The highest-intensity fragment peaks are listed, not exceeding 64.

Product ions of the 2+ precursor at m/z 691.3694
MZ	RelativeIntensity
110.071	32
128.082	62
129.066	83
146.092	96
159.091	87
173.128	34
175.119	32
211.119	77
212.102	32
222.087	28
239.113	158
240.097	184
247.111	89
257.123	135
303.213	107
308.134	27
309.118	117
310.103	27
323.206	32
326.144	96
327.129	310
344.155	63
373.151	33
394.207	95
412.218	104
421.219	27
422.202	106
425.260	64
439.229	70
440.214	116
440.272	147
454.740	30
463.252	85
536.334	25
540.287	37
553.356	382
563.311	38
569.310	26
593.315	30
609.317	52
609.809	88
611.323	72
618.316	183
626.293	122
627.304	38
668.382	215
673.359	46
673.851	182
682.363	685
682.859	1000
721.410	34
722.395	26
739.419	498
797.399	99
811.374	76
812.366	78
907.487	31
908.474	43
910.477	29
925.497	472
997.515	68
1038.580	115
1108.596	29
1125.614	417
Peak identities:
prec-NH3++: 682.859
prec-H2O++: 682.363
y6: 739.419
y7: 925.497
y9: 1125.614
y4: 553.356
b3-NH3: 327.129
y5: 668.382
b2-NH3: 240.097
b10++: 618.316
b2-H2O: 239.113
y3: 440.272
b2: 257.123
b5-NH3: 626.293
b4-NH3: 440.214
y8: 1038.580
y2: 303.213
b3-H2O: 326.144
W immonium: 159.091
y7++: 463.252
b7-H2O: 811.374
b4-H2O: 439.229
b3: 344.155
b10-H2O++: 609.317
y7-NH3: 908.474
y9++: 563.311
y6-H2O: 721.410
int WAD: 373.151
H immonium: 110.071
y7-H2O: 907.487
y7-NH3++: 454.740
y9-NH3: 1108.596
y6-NH3: 722.395
y4-NH3: 536.334
Best match: QQSLWADIHRK
How sure: near certain
Modifications: none | Molecular formula: C61H96N20O17 | Monoisotopic mass: 1380.7262 Da | Precursor mass error: -1.4 ppm | Bond coverage: 9 of 10 | Order taken from the database: none

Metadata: The sample was taken from Homo sapiens. Fragmented by HCD.